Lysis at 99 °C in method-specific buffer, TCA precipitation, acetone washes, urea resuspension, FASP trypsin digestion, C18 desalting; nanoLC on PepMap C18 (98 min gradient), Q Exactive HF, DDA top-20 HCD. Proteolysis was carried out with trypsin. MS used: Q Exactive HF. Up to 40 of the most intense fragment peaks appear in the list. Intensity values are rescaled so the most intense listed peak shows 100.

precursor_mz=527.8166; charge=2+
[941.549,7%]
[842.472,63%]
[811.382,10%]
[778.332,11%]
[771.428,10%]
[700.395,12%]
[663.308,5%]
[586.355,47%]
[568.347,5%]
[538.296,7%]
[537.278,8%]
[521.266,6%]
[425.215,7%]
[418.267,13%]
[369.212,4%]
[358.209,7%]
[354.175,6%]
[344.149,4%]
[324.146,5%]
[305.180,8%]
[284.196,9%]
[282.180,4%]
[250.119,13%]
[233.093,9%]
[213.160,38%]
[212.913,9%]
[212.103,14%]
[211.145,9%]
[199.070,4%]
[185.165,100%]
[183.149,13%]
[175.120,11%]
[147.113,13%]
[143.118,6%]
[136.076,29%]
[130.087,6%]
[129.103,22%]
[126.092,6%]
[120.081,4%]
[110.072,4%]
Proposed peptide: IVAANPALSAK
Confidence: almost certain
Modified residues: none
Formula: C47H83N13O14
Monoisotopic mass: 1053.6182 Da
Explained intensity: 67%
Bond coverage: 8 of 10
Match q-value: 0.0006
Protein: Putative signal peptide protein (L292_1747, S7WEM0)
Taxon: Acinetobacter junii
Measured neutral mass: 1053.619 Da
Stretches of unproven order: P6-A7, S9-A10
Peak assignments:
[941.549,7%] (y10)
[842.472,63%] (y9)
[811.382,10%] (n/a)
[778.332,11%] (n/a)
[771.428,10%] (y8)
[700.395,12%] (y7)
[663.308,5%] (n/a)
[586.355,47%] (y6)
[568.347,5%] (y6-H2O)
[538.296,7%] (n/a)
[537.278,8%] (n/a)
[521.266,6%] (n/a)
[425.215,7%] (n/a)
[418.267,13%] (y4)
[369.212,4%] (int. PALS)
[358.209,7%] (n/a)
[354.175,6%] (int. AANP)
[344.149,4%] (n/a)
[324.146,5%] (n/a)
[305.180,8%] (y3)
[284.196,9%] (b3)
[282.180,4%] (int. PAL)
[250.119,13%] (n/a)
[233.093,9%] (n/a)
[213.160,38%] (b2)
[212.913,9%] (n/a)
[212.103,14%] (int. NP)
[211.145,9%] (n/a)
[199.070,4%] (n/a)
[185.165,100%] (a2)
[183.149,13%] (n/a)
[175.120,11%] (n/a)
[147.113,13%] (y1)
[143.118,6%] (n/a)
[136.076,29%] (n/a)
[130.087,6%] (y1-NH3)
[129.103,22%] (y1-H2O)
[126.092,6%] (n/a)
[120.081,4%] (n/a)
[110.072,4%] (n/a)